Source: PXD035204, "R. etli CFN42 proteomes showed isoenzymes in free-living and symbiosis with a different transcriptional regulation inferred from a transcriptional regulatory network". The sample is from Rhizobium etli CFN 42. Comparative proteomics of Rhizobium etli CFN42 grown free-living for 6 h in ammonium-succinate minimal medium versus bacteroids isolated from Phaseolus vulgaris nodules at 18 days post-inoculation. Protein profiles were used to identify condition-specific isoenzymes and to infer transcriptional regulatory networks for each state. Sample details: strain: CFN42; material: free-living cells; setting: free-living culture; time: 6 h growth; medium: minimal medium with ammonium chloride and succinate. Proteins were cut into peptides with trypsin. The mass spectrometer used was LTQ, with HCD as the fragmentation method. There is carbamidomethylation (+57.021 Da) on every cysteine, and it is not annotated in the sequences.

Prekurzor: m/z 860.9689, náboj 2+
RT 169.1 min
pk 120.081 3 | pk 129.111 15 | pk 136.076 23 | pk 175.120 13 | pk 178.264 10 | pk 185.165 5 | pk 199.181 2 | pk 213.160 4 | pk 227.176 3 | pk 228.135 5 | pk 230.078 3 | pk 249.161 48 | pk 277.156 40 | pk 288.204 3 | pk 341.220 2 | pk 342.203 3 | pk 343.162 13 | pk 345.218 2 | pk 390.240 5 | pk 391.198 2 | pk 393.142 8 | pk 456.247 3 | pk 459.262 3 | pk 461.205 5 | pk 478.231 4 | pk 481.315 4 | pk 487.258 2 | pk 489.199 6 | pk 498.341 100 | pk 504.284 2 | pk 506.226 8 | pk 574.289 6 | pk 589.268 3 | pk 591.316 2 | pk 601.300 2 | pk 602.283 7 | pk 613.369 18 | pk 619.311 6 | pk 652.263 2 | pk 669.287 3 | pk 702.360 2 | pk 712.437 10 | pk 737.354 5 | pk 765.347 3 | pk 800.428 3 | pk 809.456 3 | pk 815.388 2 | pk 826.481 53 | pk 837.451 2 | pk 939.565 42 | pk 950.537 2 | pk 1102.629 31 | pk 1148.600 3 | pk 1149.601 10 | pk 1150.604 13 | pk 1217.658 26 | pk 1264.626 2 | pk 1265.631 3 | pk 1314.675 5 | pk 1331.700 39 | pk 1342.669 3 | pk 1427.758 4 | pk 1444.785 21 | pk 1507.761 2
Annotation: 136.076 (immonium Y); 175.120 (y1); 199.181 (int. LL-28); 227.176 (int. LL); 228.135 (int. LN); 230.078 (int. ND); 249.161 (a2); 277.156 (b2); 288.204 (y2); 341.220 (int. LLN); 343.162 (int. LND); 390.240 (b3); 391.198 (int. YIN); 393.142 (int. NDY); 456.247 (int. LLND); 481.315 (y4-17); 487.258 (b4-17); 498.341 (y4); 504.284 (b4); 506.226 (int. LNDY); 591.316 (a5); 601.300 (b5-18); 602.283 (b5-17); 613.369 (y5); 619.311 (b5); 712.437 (y6); 765.347 (b6-17); 809.456 (y7-17); 826.481 (y7); 939.565 (y8); 1102.629 (y9); 1217.658 (y10); 1314.675 (y11-17); 1331.700 (y11); 1427.758 (y12-17); 1444.785 (y12)
Suggested sequence: YLLNDYINVDPIIR
Probability: 99%
Formula: C80H125N19O23 | Theoretical neutral mass: 1719.9196 Da | Precursor error: +2.1 ppm | Matched intensity: 82% | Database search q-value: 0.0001 | Precursor neutral mass: 1719.923 Da